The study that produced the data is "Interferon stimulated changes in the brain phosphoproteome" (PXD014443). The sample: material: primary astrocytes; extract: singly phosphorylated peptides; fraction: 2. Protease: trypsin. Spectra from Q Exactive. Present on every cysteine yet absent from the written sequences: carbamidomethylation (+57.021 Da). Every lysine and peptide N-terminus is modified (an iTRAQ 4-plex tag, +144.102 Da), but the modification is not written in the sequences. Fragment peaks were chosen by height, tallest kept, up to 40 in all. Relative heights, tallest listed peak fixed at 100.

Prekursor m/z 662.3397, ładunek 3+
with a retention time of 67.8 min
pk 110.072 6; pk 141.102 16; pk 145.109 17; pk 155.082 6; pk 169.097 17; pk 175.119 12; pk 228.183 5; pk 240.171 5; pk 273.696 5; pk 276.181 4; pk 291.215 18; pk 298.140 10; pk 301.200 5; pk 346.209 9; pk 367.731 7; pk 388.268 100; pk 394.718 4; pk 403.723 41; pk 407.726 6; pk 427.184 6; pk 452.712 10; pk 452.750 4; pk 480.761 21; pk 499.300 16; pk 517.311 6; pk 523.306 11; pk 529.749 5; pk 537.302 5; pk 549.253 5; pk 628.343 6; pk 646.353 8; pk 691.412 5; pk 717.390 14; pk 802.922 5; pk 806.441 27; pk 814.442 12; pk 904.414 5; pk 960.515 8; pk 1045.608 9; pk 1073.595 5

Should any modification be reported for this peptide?
Yes, the peptide has phosphorylation on S5.

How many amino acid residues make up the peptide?
15 residues in total.

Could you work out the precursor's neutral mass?
1983.997 Da, obtained as 3 × (m/z − 1.00728).

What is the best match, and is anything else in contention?
IHRAS[Phospho]DPGLPAEEPK 99%

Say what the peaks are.
291.215: y1
388.268: y2
517.311: y3
646.353: y4
717.390: y5
814.442: y6
407.726: y6^2
276.181: b3^2
904.414: b6
452.712: b6^2
529.749: b8^2
499.300: y3-18
628.343: y4-18
691.412: b5-98
346.209: b5-98^2
806.441: b6-98
403.723: b6-98^2
960.515: b8-98
480.761: b8-98^2
1073.595: b9-98
537.302: b9-98^2
141.102: int. PA-28
155.082: int. PG
169.097: int. PA
298.140: int. PAE
427.184: int. PAEE
110.072: imm. H
145.109: whole tag

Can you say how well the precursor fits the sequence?
theoretical_mz=662.3414; error=-2.5 ppm.

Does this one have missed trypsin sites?
1; cleavage was missed after R3.

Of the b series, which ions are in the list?
b3, b6 and b8.